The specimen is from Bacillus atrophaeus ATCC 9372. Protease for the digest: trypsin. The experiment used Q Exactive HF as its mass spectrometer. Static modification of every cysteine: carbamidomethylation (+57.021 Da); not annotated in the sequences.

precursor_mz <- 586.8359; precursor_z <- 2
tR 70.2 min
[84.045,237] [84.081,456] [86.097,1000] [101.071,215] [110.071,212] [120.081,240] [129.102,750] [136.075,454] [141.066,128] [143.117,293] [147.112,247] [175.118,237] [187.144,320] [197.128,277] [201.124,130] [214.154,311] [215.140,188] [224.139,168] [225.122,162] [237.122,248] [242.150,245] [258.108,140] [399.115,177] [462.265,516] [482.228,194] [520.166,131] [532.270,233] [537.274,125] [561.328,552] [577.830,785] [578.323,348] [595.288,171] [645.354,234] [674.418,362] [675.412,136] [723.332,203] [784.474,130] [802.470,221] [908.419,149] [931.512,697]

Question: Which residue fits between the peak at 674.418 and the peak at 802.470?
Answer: Between the peaks lies a gap of 128.052, matching glutamine (Q), for which the residue mass is 128.059.

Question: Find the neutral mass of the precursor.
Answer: Mass (neutral) 1171.657 Da, computed as (m/z − 1.00728) × 2.

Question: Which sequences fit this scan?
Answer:
1. QLEQLVTVSR (almost certain)

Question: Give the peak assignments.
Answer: [(84.045, "imm. E-H2O"), (86.097, "imm. L/I"), (101.071, "a1"), (175.118, "y1"), (201.124, "internal-VT"), (214.154, "a2"), (224.139, "b2-H2O"), (225.122, "b2-NH3"), (242.150, "b2"), (258.108, "internal-EQ"), (462.265, "y4"), (482.228, "b4-NH3"), (561.328, "y5"), (577.830, "precursor-H2O^2"), (578.323, "precursor-NH3^2"), (674.418, "y6"), (784.474, "y7-H2O"), (802.470, "y7"), (931.512, "y8")]

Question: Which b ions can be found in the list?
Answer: b2.

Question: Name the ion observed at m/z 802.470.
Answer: m/z 802.470 is y7: the last 7 residues (QLVTVSR), charge 1+.

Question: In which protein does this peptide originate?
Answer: RNA polymerase sigma factor SigI (sigI, A0ABN3ZAZ4), residues 208 to 217.

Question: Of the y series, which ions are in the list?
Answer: y1, y4, y5, y6, y7 and y8.